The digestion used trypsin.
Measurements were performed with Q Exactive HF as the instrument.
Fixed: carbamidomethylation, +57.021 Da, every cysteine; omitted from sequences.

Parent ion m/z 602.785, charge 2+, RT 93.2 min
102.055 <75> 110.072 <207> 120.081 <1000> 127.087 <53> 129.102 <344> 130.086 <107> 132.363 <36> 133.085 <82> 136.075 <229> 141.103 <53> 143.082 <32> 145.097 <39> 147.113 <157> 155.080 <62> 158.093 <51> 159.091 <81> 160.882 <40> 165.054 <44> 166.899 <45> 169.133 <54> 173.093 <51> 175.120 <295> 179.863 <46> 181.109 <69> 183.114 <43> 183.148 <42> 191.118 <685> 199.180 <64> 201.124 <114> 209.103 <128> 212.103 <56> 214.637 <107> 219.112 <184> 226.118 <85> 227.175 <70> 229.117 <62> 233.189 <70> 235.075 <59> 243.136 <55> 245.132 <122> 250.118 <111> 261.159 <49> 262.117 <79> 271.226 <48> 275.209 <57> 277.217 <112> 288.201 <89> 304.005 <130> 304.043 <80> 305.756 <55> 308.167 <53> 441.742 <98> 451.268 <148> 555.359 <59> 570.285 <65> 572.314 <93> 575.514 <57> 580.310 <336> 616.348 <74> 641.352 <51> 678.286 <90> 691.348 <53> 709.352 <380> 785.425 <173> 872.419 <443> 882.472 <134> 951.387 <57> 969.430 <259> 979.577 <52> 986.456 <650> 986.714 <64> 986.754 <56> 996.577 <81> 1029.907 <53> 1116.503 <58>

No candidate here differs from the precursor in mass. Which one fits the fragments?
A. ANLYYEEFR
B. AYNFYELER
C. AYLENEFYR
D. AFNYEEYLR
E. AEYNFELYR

Answer: D
Matching b and y ions: 1 for A, 2 for B, 1 for C, 8 for D and 3 for E.

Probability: 0.99
Peak identities:
175.120 y(1)
288.201 y(2)
451.268 y(3)
580.310 y(4)
709.352 y(5)
872.419 y(6)
986.456 y(7)
219.112 b(2)
158.093 y(1)-NH3
691.348 y(5)-H2O
969.430 y(7)-NH3
1116.503 y(8)-NH3
191.118 a(2)
262.117 int FN
102.055 imm(E)
120.081 imm(F)
136.075 imm(Y)